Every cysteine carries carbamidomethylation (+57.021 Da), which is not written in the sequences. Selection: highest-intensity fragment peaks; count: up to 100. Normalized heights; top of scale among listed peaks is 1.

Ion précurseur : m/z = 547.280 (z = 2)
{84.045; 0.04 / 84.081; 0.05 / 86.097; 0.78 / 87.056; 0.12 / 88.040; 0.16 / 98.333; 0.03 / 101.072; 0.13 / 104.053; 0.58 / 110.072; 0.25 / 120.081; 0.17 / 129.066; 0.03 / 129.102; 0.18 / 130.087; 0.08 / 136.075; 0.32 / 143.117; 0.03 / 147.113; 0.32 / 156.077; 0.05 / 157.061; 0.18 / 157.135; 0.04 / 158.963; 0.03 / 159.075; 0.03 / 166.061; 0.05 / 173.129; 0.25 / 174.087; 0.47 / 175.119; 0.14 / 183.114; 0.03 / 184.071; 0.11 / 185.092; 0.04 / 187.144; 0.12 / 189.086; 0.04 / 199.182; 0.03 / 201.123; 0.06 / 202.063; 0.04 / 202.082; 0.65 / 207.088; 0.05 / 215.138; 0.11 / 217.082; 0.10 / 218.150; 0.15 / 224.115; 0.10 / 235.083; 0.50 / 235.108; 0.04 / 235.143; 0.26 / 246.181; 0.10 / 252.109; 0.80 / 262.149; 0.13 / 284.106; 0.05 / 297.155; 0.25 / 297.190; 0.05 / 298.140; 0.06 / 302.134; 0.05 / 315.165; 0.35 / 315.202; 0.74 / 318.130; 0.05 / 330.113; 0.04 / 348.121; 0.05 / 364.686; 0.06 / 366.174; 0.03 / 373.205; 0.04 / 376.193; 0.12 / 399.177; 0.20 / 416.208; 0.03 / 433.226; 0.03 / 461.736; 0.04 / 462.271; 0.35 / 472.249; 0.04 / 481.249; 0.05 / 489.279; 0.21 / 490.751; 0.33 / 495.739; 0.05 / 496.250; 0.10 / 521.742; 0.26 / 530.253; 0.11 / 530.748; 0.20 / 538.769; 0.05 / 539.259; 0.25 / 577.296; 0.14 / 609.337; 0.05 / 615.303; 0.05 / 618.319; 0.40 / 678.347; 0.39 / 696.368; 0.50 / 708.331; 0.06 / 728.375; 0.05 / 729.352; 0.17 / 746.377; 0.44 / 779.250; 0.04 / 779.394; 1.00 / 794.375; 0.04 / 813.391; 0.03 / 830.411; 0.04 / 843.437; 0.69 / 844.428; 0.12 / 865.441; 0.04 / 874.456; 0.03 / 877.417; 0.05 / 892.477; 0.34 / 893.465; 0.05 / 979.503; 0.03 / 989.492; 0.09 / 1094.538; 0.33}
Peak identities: 84.081 = imm. K-NH3, 86.097 = imm. L/I, 87.056 = a(1), 88.040 = imm. D, 120.081 = imm. F, 129.102 = y(1)-H2O, 130.087 = y(1)-NH3, 147.113 = y(1), 174.087 = a(2), 184.071 = b(2)-H2O, 201.123 = y(2)-NH3, 202.082 = b(2), 218.150 = y(2), 297.155 = b(3)-H2O, 297.190 = y(3)-H2O, 298.140 = b(3)-NH3, 315.165 = b(3), 315.202 = y(3), 318.130 = int. TTD, 416.208 = b(4), 462.271 = y(4), 481.249 = y(9)-H2O++, 538.769 = parent-NH3++, 577.296 = y(5), 678.347 = y(6), 779.394 = y(7), 892.477 = y(8), 979.503 = y(9)
Interpretation: NSLTTDFPAK (near certain)
Formula: C48H76N12O17
Monoisotopic mass: 1092.5451 Da
Explained intensity: 41%
Backbone bonds with an ion: 9 of 9
Neutral mass: 1092.545 Da
Residues whose order the peaks leave open: none

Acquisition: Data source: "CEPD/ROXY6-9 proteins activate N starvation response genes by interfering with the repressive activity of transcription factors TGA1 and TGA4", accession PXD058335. The sample derives from Arabidopsis thaliana. Conditions of this sample: strain: Col-0; material: root; treatment: biotin 150 µM, 1 h; extract: streptavidin pull-down of biotinylated proteins. Cleavage enzyme: trypsin. Instrument for these spectra: Q Exactive HF. Peaks come from MaxQuant's processed lists, in which most multiply charged fragments are given as 1+.